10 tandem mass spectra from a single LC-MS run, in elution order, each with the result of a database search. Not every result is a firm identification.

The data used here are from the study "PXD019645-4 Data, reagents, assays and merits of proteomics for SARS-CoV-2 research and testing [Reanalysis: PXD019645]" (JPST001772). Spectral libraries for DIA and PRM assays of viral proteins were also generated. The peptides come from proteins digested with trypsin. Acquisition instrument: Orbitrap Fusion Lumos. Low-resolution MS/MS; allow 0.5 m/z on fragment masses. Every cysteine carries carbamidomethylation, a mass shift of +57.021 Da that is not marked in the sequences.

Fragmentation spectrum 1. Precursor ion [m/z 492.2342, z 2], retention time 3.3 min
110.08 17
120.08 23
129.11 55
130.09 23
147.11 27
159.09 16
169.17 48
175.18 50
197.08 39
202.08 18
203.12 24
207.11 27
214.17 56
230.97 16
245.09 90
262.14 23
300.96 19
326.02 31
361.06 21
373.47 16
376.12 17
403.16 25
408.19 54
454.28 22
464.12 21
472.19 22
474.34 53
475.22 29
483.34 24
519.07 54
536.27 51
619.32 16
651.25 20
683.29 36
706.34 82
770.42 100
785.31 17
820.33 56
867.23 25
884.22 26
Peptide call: VNSFQNM(+15.99)K (0.99)
Monoisotopic mass: 982.4542 Da
Precursor mass error: -0.4 ppm
Cleavages seen: 5 of 7
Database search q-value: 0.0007
Neutral mass: 982.454 Da
Peak assignments:
mz,ion
770.42,y6
820.33,b7-NH3
214.17,b2
129.11,y1-H2O
408.19,y3
536.27,y4
197.08,b2-NH3
683.29,y5
147.11,y1
483.34,parent-H2O^2+
120.08,imm. F

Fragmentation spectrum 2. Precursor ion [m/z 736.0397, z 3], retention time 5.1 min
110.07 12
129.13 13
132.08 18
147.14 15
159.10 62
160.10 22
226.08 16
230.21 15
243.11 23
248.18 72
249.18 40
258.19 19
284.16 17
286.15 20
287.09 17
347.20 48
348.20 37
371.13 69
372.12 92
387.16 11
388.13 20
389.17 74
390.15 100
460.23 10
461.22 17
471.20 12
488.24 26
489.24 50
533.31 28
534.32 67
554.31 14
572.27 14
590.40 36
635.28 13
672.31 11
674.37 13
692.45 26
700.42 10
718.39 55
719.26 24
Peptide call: NQTQLSNKHELQLEQMHK (0.90)
Monoisotopic mass: 2205.0960 Da
Precursor mass error: +0.6 ppm
Cleavages seen: 3 of 17
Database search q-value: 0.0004
Neutral mass: 2205.097 Da
Peak assignments:
mz,ion
243.11,b2
284.16,y2
226.08,b2-NH3
147.14,y1
129.13,y1-H2O
110.07,imm. H
672.31,y5 or b6

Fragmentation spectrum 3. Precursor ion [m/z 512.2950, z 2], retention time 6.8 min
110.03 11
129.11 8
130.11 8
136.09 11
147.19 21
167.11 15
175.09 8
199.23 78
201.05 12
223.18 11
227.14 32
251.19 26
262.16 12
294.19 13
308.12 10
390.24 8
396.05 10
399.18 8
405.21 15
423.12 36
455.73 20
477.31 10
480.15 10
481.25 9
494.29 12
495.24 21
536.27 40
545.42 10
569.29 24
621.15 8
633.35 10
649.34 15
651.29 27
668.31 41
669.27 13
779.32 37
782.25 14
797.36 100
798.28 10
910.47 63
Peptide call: LLLDIGHDK (0.99)
Monoisotopic mass: 1022.5760 Da
Precursor mass error: -0.6 ppm
Cleavages seen: 6 of 8
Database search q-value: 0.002
Neutral mass: 1022.575 Da
Peak assignments:
mz,ion
797.36,y7
199.23,a2
910.47,y8
227.14,b2
569.29,y5
147.19,y1
455.73,y8^2+
262.16,y2
110.03,imm. H
798.28,y7 isotope
130.11,y1-NH3
129.11,y1-H2O
390.24,y7-H2O^2+
399.18,y3

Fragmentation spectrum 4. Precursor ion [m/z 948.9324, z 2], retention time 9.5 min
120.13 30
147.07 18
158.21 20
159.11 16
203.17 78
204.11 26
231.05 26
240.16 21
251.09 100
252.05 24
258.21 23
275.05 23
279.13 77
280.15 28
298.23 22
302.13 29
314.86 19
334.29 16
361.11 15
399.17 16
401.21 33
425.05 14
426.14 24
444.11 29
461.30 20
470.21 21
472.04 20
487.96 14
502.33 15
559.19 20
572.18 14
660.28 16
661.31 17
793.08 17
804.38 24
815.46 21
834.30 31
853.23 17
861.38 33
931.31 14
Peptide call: FMVADDAAAGSGGSAQWQK (0.90)
Monoisotopic mass: 1895.8472 Da
Precursor mass error: +1.6 ppm
Cleavages seen: 7 of 18
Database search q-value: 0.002
Neutral mass: 1895.850 Da
Peak assignments:
mz,ion
251.09,a2
279.13,b2
861.38,y8
444.11,y3-NH3
804.38,y7
275.05,y2
258.21,y2-NH3
461.30,y3
147.07,y1
661.31,b6-H2O
159.11,imm. W
660.28,y5
572.18,y4-NH3

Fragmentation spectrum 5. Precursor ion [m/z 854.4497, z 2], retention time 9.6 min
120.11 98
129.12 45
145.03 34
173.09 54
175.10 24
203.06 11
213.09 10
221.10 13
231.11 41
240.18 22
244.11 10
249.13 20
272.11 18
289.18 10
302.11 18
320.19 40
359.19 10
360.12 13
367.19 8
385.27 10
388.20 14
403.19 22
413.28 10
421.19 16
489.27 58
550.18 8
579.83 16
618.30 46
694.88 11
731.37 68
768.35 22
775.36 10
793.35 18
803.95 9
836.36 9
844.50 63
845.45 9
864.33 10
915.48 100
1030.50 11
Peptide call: TAFTEKDALLETVNR (0.99)
Monoisotopic mass: 1706.8839 Da
Precursor mass error: +0.5 ppm
Cleavages seen: 14 of 14
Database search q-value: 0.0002
Neutral mass: 1706.885 Da
Peak assignments:
mz,ion
915.48,y8
120.11,imm. F
731.37,y6
844.50,y7
489.27,y4
173.09,b2
618.30,y5
320.19,b3
145.03,a2
175.10,y1
403.19,b4-H2O
768.35,y13^2+
302.11,b3-H2O
272.11,y2-NH3
793.35,b7
579.83,y10^2+
421.19,b4
388.20,y3
1030.50,y9
694.88,y12^2+
775.36,b7-H2O
289.18,y2
864.33,b8
803.95,y14^2+
836.36,a8
550.18,b5

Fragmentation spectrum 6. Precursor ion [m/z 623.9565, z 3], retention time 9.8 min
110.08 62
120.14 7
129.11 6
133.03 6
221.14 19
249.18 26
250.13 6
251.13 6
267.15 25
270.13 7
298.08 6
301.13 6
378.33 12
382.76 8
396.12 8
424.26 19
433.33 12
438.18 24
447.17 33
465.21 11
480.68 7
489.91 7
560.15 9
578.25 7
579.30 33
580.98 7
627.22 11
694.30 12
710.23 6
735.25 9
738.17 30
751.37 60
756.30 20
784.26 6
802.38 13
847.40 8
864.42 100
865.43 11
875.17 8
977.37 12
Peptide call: EHESLCHILGDFQRE (0.99)
Monoisotopic mass: 1868.8475 Da
Precursor mass error: +0.1 ppm
Cleavages seen: 9 of 14
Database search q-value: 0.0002
Neutral mass: 1868.848 Da
Peak assignments:
mz,ion
864.42,y7
110.08,imm. H
751.37,y6
579.30,y4
447.17,b7^2+
249.18,b2-H2O
267.15,b2
438.18,b7-H2O^2+
756.30,b6
802.38,y13^2+
977.37,y8
694.30,y5
465.21,b4-H2O
865.43,y7 isotope
560.15,b9^2+
847.40,y7-NH3
396.12,b3
578.25,b5-H2O
120.14,imm. F
580.98,y14^3+

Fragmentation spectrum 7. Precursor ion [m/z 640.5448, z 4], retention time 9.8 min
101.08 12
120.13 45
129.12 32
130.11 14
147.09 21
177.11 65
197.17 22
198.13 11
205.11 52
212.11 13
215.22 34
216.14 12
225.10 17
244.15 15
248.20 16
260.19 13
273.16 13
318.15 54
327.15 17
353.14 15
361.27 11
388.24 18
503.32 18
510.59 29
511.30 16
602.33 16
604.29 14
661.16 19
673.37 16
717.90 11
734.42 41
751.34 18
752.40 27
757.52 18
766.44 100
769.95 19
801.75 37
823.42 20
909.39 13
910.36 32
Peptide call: unidentified
Neutral mass: 2558.150 Da

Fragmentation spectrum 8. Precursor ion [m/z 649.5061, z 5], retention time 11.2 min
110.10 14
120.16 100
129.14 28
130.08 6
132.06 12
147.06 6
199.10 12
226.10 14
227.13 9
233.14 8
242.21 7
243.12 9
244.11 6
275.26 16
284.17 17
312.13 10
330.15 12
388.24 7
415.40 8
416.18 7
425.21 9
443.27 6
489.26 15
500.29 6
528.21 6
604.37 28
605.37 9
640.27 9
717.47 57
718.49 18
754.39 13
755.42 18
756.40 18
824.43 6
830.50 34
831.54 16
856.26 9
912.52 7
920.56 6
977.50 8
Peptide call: NQCTDHGADMISIHNEEENAFILDTLKK (0.90)
Monoisotopic mass: 3242.4972 Da
Precursor mass error: -1.0 ppm
Cleavages seen: 10 of 27
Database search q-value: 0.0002
Neutral mass: 3242.494 Da
Peak assignments:
mz,ion
120.16,imm. F
717.47,y6
830.50,y7
129.14,y1-H2O
604.37,y5
718.49,y6 isotope
756.40,b6 or b20^3+
275.26,y2
831.54,y7 isotope
489.26,y4
226.10,b2-NH3
110.10,imm. H
243.12,b2
605.37,y5 isotope
388.24,y3
912.52,b16^2+
500.29,b9^2+
147.06,y1

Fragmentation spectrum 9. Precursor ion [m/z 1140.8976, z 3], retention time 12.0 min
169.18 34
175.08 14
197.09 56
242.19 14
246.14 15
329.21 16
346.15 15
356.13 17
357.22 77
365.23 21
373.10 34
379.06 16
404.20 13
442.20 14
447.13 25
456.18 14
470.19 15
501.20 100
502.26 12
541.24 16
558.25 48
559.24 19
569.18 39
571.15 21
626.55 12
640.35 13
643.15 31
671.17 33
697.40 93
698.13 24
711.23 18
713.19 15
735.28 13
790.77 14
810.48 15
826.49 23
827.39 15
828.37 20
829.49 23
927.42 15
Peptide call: VPVCLTSAVPDCGQLPEESVKDNVEPVPTQR (0.90)
Monoisotopic mass: 3419.6701 Da
Precursor mass error: +0.3 ppm
Cleavages seen: 10 of 30
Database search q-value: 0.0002
Neutral mass: 3419.671 Da
Peak assignments:
mz,ion
501.20,y4
697.40,y6
197.09,b2
569.18,b5
169.18,a2
826.49,y7
828.37,b8
541.24,a5
927.42,b9
827.39,y7 isotope
456.18,b4
175.08,y1
404.20,y3
502.26,y4 isotope

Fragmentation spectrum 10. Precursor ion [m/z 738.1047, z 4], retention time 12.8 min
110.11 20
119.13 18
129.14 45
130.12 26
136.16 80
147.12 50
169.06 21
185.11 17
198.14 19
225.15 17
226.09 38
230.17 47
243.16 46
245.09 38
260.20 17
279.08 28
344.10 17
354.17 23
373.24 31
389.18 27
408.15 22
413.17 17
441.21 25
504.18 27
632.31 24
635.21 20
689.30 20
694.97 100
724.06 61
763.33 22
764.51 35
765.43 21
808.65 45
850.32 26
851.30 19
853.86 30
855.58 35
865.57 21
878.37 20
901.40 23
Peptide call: QNYDEMSPAGQISKEELQHEFDLLK (0.99)
Monoisotopic mass: 2948.3862 Da
Precursor mass error: +1.2 ppm
Cleavages seen: 9 of 24
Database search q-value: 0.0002
Neutral mass: 2948.390 Da
Peak assignments:
mz,ion
694.97,y18^3+
136.16,imm. Y
724.06,y19^3+
147.12,y1
243.16,b2
808.65,y13^2+
129.14,y1-H2O
226.09,b2-NH3
764.51,y6
373.24,y3
504.18,b4-NH3
389.18,b3-NH3
850.32,b7-H2O
632.31,b5-H2O
901.40,y7
763.33,b6-H2O
765.43,y6 isotope
110.11,imm. H
260.20,y2
225.15,b2-H2O